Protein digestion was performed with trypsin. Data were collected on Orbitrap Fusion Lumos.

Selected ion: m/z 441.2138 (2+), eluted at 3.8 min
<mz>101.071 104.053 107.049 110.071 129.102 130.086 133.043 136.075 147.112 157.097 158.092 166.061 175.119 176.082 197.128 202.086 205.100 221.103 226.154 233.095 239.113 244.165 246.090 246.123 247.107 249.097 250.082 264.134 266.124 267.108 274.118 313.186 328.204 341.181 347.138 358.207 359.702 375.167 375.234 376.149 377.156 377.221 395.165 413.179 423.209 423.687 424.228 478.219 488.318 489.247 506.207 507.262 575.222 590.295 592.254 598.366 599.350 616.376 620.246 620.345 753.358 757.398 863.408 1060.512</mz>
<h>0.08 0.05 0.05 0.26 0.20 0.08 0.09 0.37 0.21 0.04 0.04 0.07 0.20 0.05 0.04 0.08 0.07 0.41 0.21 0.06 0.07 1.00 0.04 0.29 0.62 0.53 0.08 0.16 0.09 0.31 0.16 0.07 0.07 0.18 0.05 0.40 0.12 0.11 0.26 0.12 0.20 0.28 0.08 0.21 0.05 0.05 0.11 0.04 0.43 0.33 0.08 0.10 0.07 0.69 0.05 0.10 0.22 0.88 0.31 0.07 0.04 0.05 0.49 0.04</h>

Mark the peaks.
244.165 [y2+], 590.295 [y5+], 358.207 [y3+], 136.075 [imm. Y], 489.247 [y4+], 620.246 [b5-H2O+], 226.154 [y2-H2O+], 147.112 [y1+], 129.102 [y1-H2O+], 341.181 [y3-NH3+], 274.118 [b2-H2O+], 264.134 [a2+], 376.149 [b3-NH3+], 375.167 [b3-H2O+], 101.071 [a1+], 130.086 [y1-NH3+], 506.207 [b4-H2O+], 104.053 [imm. M], 347.138 [internal TMN], 753.358 [y6+]

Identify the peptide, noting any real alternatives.
QYTMNPK
Estimated confidence: 99%
Also possible: none found

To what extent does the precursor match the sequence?
The calculated m/z is 441.2129, so the error is +2.0 ppm.

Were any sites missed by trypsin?
None.